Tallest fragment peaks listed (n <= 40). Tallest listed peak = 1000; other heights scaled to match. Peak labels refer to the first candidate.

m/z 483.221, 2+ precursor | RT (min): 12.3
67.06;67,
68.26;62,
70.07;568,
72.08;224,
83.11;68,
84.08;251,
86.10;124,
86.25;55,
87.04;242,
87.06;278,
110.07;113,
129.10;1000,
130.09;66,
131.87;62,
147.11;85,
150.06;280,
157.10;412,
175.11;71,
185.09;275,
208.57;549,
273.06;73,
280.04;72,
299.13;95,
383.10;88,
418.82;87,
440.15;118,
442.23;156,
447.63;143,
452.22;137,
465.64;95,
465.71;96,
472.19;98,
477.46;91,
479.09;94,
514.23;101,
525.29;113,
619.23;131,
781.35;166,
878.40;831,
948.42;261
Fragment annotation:
immonium P	70.07
immonium K-NH3	84.08
immonium N	87.06
y1	150.06
a2	157.10
b2	185.09
b3	299.13
y4	452.22
b5	514.23
y7	781.35
y8	878.40
Hits: {"SPNSQSSKM": "99%"}
PTMs: none | Bonds covered: 5 of 8 | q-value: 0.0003 | From protein: Protein PRRC2C (PRRC2C, Q9Y520) | Residues: 2694-2702 | Measured neutral mass: 964.427 Da | Stretches of unproven order: S4-Q5, S6-K8

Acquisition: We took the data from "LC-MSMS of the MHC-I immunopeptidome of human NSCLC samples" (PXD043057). Species: Homo sapiens. Conditions of this sample: material: lung tumor tissue; clinical group: non-small cell lung carcinoma; extract: MHC class I immunoprecipitation (W6/32), eluted peptides. Was there a digestion step? No, the peptides were measured without protease treatment. Measured on orbitrap.